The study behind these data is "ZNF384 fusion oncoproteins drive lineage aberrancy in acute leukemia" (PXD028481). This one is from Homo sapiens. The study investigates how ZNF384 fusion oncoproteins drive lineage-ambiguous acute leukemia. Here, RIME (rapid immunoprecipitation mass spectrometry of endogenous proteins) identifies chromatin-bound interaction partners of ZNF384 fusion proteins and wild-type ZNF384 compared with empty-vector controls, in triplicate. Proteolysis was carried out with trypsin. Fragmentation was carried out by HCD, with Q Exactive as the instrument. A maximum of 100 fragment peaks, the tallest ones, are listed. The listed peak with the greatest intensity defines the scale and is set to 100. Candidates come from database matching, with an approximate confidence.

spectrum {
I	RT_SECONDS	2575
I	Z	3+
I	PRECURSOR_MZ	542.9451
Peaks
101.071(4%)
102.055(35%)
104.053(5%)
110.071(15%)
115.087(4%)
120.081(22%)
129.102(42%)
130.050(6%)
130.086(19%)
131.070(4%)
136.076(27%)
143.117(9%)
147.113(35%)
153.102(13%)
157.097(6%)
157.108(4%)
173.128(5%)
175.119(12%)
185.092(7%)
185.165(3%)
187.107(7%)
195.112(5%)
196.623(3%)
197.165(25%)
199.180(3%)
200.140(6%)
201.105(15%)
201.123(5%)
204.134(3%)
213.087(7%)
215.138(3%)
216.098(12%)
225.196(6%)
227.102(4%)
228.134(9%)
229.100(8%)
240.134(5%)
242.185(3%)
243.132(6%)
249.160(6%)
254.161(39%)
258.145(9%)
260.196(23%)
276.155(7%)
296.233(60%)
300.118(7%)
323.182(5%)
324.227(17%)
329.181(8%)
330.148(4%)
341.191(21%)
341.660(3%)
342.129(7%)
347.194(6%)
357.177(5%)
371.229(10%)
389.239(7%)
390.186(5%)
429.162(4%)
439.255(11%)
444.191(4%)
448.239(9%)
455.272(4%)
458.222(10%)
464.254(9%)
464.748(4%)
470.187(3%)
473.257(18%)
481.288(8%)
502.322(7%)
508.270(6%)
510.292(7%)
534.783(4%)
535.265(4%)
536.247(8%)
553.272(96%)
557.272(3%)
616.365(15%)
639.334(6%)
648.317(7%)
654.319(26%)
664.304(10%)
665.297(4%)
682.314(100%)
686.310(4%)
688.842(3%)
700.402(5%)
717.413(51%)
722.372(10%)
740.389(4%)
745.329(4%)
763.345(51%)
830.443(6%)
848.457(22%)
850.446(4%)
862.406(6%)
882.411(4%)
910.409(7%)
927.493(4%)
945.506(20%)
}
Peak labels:
m/z 682.31: b6
m/z 553.27: b5
m/z 717.41: y6
m/z 129.10: y1-H2O
m/z 254.16: b2
m/z 147.11: y1
m/z 102.06: imm(E)
m/z 654.32: a6
m/z 260.20: y2
m/z 848.46: y7
m/z 341.19: b3
m/z 945.51: y8
m/z 130.09: y1-NH3
m/z 473.26: y8++
m/z 201.11: internal PM-CO
m/z 616.37: y5
m/z 216.10: internal TN
m/z 664.30: b6-H2O
m/z 371.23: y3-H2O
m/z 458.22: internal TNLE
m/z 228.13: internal NL
m/z 464.25: y8-H2O++
m/z 229.10: internal PM
m/z 329.18: internal TNL
m/z 536.25: b5-NH3
m/z 502.32: y4
m/z 342.13: internal PDE
m/z 185.09: internal PS
m/z 213.09: internal PD
m/z 389.24: y3
m/z 300.12: internal SPD
m/z 910.41: b8
m/z 157.10: internal PS-CO
m/z 830.44: y7-H2O
m/z 200.14: internal NL-CO
m/z 243.13: internal LE
m/z 323.18: b3-H2O
m/z 390.19: b7++
m/z 104.05: imm(M)
m/z 357.18: internal NLE
m/z 429.16: internal SPDE
m/z 535.27: b5-H2O
m/z 227.10: internal EP
m/z 330.15: internal PMT
m/z 444.19: internal PMTN
m/z 882.41: a8
m/z 927.49: y8-H2O
m/z 464.75: y8-NH3++
m/z 215.14: internal LE-CO
m/z 341.66: b6++
m/z 557.27: internal PMTNL
m/z 242.19: y2-H2O
Putative peptide: RPSPDEPMTNLELK
Conf.: very high
Modifications: none
Formula: C69H115N19O24S
Matched intensity: 64%
Species: Homo sapiens